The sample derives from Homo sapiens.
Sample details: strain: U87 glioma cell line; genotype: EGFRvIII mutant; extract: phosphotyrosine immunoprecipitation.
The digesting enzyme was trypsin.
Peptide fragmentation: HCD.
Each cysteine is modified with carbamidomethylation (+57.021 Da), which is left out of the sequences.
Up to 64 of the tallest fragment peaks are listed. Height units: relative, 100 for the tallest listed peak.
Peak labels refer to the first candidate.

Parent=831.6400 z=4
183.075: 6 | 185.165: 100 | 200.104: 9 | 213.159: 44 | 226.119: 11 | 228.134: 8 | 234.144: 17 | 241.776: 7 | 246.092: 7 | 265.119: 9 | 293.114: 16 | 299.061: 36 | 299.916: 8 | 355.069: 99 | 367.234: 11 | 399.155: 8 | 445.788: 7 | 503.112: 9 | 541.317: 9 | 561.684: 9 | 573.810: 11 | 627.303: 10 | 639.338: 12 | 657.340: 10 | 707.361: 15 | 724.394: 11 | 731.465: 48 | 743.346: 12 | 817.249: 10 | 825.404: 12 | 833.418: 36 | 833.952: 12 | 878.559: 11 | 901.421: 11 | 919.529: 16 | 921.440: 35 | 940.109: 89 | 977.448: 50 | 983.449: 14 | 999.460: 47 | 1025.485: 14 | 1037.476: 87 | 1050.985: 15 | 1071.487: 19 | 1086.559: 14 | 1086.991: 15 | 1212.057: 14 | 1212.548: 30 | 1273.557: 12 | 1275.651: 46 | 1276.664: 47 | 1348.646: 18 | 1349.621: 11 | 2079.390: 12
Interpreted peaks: {"y6+": 901.42, "y10+": 1349.62, "y15++": 977.45, "y16++": 1050.99, "y22+++": 921.44, "y24+++": 983.45, "b2+": 213.16, "b21++": 1212.06, "a2+": 185.17, "b21++ 13C": 1212.55}
Call: IVYEGPELNHAFGLCHHGN(deam)YLFWTEYR - 70%; or IVYEGPELN(deam)HAFGLCHHGNYLFWTEYR - 20%
Protein match: Prolow-density lipoprotein receptor-related protein 1 (LRP1, Q07954)
Protein positions: 735-761
Protein's organism: Homo sapiens